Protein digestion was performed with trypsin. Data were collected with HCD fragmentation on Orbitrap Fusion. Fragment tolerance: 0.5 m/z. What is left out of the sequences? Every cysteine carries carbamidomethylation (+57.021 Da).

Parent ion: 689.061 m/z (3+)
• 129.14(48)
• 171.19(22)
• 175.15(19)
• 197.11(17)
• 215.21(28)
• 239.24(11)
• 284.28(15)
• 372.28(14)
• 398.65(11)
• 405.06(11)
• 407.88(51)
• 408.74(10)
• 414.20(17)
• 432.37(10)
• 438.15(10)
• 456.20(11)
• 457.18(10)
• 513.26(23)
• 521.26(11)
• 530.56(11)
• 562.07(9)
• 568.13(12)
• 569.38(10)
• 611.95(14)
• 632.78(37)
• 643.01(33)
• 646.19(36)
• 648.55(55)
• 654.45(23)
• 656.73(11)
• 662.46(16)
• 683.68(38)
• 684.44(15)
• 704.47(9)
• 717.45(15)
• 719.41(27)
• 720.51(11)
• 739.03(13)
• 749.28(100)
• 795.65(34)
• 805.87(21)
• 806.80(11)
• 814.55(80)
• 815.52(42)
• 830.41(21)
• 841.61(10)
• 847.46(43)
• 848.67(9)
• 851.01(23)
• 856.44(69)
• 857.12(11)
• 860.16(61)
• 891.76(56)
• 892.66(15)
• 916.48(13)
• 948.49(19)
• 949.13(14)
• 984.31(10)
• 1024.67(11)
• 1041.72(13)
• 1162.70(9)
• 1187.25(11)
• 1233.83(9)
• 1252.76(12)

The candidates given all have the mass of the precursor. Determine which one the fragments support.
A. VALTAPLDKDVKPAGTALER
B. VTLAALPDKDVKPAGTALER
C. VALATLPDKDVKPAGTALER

Best fit: C

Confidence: very strong, 99%
What each peak is:
- 175.15: y1
- 646.19: y6
- 717.45: y7
- 814.55: y8
- 407.88: y8^2
- 1041.72: y10
- 521.26: y10^2
- 643.01: y12^2
- 749.28: y14^2
- 805.87: y15^2
- 856.44: y16^2
- 891.76: y17^2
- 948.49: y18^2
- 632.78: y18^3
- 171.19: b2
- 284.28: b3
- 456.20: b5
- 1024.67: b10
- 739.03: b15^2
- 648.55: b7-H2O
- 815.52: y8 13C